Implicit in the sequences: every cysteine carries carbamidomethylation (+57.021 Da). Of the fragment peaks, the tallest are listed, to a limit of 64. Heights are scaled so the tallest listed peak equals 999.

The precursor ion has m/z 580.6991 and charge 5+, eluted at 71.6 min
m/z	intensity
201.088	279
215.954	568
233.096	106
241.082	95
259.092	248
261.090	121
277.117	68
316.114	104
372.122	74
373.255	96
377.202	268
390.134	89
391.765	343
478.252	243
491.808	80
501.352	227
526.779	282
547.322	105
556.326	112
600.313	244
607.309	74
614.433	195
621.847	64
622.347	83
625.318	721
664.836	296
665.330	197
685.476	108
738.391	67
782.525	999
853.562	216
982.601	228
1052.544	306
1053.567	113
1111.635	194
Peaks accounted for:
782.53: y7
391.77: y7^2
1052.54: b10
664.84: b12^2
526.78: b10^2
201.09: internal-AE
259.09: internal-EE
600.31: b11^2
982.60: y9
501.35: y4
853.56: y8
614.43: y5
1111.64: y10
261.09: internal-EM
556.33: y10^2
685.48: y6
233.10: internal-EM-28
547.32: y10-18^2
373.26: y3
241.08: internal-EE-18
390.13: internal-EEM
622.35: y11^2+i
491.81: y9^2
372.12: internal-EEM-18
277.12: internal-EF
621.85: y11^2
ID: KPAAHVFTAEFEAEEMEEAPAIKVVR (probable, 90%)
Elemental formula: C130H203N33O40S
Calculated monoisotopic mass: 2898.4586 Da
Mass error: +0.2 ppm
Share of listed intensity explained: 69%
Bonds covered: 12 of 25
From protein: Ribosome hibernation promoting factor (raiA, A0AAX1K1E3)
Residues: 104-129
Organism: Streptococcus mutans
Neutral mass: 2898.459 Da

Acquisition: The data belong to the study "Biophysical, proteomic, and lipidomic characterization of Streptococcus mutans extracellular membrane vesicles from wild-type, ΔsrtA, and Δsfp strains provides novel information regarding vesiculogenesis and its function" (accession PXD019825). Sample origin: Streptococcus mutans serotype C. Recorded for this sample: material: cytoplasmic membrane; medium: Terleckyj defined medium; genotype: sfp deletion. The enzyme used for digestion was trypsin. Measured on Q Exactive HF.